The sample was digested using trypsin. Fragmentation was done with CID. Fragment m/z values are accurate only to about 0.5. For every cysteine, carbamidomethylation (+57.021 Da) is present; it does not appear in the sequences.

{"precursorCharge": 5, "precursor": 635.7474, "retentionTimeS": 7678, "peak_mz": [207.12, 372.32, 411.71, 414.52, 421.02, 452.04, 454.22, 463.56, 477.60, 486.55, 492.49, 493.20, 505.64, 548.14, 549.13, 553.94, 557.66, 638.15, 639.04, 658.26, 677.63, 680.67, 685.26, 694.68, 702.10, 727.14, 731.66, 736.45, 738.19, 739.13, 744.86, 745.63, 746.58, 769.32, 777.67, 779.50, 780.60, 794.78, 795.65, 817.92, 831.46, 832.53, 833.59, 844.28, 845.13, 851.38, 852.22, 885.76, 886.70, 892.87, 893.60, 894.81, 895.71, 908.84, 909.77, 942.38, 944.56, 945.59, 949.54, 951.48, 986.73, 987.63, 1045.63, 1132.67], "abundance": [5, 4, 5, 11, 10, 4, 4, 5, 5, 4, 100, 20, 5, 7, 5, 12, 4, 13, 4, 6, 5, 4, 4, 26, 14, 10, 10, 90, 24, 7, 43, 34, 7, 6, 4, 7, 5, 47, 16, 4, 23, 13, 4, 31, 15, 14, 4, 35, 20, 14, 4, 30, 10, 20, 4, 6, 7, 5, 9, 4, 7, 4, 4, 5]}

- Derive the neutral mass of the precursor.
  (m/z − 1.00728) × 5 = 3173.701 Da.

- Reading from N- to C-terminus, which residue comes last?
  It is lysine (K).

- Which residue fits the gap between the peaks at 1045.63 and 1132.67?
  Between the peaks lies a gap of 87.04, matching serine (S), for which the residue mass is 87.03.

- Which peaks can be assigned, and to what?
  m/z 207.12: a2
m/z 372.32: b3
m/z 421.02: b7(2+)
m/z 638.15: y12(2+)
m/z 694.68: y13(2+)
m/z 738.19: b13(2+)
m/z 744.86: y14(2+)
m/z 794.78: y15(2+) or b14(2+)
m/z 831.46: y7
m/z 832.53: y7 M+1
m/z 844.28: b15(2+)
m/z 885.76: b16-H2O(2+)
m/z 892.87: y25(3+)
m/z 894.81: b16(2+)
m/z 908.84: y17(2+)
m/z 944.56: y8
m/z 945.59: y8 M+1
m/z 1045.63: y9
m/z 1132.67: y10

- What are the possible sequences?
  SFHKPQDLIGHVDLVTIAASTLSHFELAK
Certainty: very high

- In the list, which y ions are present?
  y7, y8, y9, y10, y12, y13, y14, y17 and y25.

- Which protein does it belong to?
  Oxidoreductase (B9G79_11355, A0A1Z3N9M5, Bdellovibrio bacteriovorus), residues 53 to 81.

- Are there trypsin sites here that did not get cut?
  Missed cleavages: none.

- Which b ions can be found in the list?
  b3, b7, b13, b15 and b16.